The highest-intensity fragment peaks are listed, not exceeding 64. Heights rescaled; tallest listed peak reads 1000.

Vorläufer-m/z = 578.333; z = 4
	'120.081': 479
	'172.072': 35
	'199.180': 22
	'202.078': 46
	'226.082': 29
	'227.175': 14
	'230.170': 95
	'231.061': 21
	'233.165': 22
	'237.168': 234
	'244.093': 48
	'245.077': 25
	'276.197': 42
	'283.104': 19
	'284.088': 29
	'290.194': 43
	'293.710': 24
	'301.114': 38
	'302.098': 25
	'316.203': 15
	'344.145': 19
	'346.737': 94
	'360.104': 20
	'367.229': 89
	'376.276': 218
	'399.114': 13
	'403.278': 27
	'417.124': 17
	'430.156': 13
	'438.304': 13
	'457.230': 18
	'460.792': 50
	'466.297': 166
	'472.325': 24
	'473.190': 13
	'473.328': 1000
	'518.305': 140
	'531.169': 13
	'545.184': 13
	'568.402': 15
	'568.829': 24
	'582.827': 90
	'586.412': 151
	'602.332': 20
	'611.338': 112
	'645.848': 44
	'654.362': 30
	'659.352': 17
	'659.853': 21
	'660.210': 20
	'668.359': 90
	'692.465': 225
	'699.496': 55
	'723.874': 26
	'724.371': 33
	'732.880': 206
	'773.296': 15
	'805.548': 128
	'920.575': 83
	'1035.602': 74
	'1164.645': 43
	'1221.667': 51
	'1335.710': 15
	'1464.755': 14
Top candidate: (tmt)-HVILLDDEGNEFILPK(tmt) (0.99)
Elemental formula: C101[13C]8H174N22[15N]2O30 | Calculated monoisotopic mass: 2309.3037 Da | Bonds covered: 15 of 15 | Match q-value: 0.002 | Order taken from the database: none
Peaks accounted for:
120.081: imm. F
172.072: int GN
199.180: int IL-CO
226.082: int NE-H2O
227.175: int IL
230.170: whole tag
231.061: int DD
237.168: y2^2+
244.093: int NE
245.077: int DE
283.104: int EGN-H2O
284.088: int DEG-H2O
290.194: b3^2+
293.710: y3^2+
301.114: int EGN
302.098: int DEG
344.145: int LDD
346.737: b4^2+
360.104: int DDE
367.229: b1
376.276: y1
403.278: b5^2+
417.124: int DDEG
430.156: int EGNE
438.304: a2
457.230: int LLDD
460.792: b6^2+
466.297: b2
473.190: int LDDE
473.328: y2
518.305: b7^2+
568.402: y3-H2O
582.827: b8^2+
586.412: y3
602.332: b9-H2O^2+
611.338: b9^2+
659.352: b10-H2O^2+
659.853: b10-H2O^2+ M+1
668.359: b10^2+
692.465: b4
699.496: y4
723.874: b11-H2O^2+
724.371: b11-NH3^2+
732.880: b11^2+
805.548: b5
920.575: b6
1035.602: b7
1164.645: b8
1221.667: b9
1335.710: b10
1464.755: b11

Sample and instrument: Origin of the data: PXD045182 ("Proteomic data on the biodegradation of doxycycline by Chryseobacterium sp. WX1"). Sample species: Chryseobacterium sp. P567. Proteins were subjected to digestion with trypsin. Mass spectrometer Orbitrap Exploris 480, fragmentation HCD.